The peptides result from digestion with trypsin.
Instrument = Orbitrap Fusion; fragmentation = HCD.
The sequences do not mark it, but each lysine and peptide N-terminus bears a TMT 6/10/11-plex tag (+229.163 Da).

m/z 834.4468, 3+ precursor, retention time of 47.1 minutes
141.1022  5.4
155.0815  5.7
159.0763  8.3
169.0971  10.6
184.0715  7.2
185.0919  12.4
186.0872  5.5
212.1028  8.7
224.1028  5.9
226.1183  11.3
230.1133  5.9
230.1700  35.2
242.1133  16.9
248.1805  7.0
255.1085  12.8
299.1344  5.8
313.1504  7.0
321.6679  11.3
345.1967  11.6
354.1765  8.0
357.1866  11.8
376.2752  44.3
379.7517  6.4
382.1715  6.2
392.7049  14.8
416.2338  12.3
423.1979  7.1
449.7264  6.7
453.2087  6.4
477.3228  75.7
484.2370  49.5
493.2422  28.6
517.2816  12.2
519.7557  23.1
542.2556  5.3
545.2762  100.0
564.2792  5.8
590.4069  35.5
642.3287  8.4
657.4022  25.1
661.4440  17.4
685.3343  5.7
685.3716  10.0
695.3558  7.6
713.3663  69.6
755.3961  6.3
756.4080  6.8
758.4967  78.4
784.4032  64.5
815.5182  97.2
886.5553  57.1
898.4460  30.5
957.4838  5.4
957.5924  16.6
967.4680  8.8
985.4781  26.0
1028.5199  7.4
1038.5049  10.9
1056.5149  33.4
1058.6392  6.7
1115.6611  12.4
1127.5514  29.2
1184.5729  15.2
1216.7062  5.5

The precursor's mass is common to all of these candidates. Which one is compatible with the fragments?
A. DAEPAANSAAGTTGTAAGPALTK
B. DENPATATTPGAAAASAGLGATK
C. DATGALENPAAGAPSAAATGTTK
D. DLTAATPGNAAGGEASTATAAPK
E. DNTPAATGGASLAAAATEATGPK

Best fit: A
Matching b and y ions: 23 for A, 4 for B, 5 for C, 2 for D and 3 for E.

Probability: 99%
Peak labels:
m/z 141.1022: PA-CO internal
m/z 155.0815: GP internal
m/z 159.0763: SA internal
m/z 169.0971: PA internal
m/z 186.0872: AN internal
m/z 212.1028: SAA-H2O internal
m/z 226.1183: AGP internal
m/z 230.1133: SAA internal
m/z 230.1700: cleaved tag
m/z 345.1967: b1+
m/z 354.1765: PAAN internal
m/z 376.2752: y1+
m/z 379.7517: y5++
m/z 416.2338: b2+
m/z 477.3228: y2+
m/z 517.2816: a3+
m/z 545.2762: b3+
m/z 590.4069: y3+
m/z 642.3287: b4+
m/z 661.4440: y4+
m/z 685.3716: a5+
m/z 695.3558: b5-H2O+
m/z 713.3663: b5+
m/z 756.4080: a6+
m/z 758.4967: y5+
m/z 784.4032: b6+
m/z 815.5182: y6+
m/z 886.5553: y7+
m/z 898.4460: b7+
m/z 957.4838: a8+
m/z 957.5924: y8+
m/z 967.4680: b8-H2O+
m/z 985.4781: b8+
m/z 1028.5199: a9+
m/z 1038.5049: b9-H2O+
m/z 1056.5149: b9+
m/z 1058.6392: y9+
m/z 1115.6611: y10+
m/z 1127.5514: b10+
m/z 1184.5729: b11+
m/z 1216.7062: y11+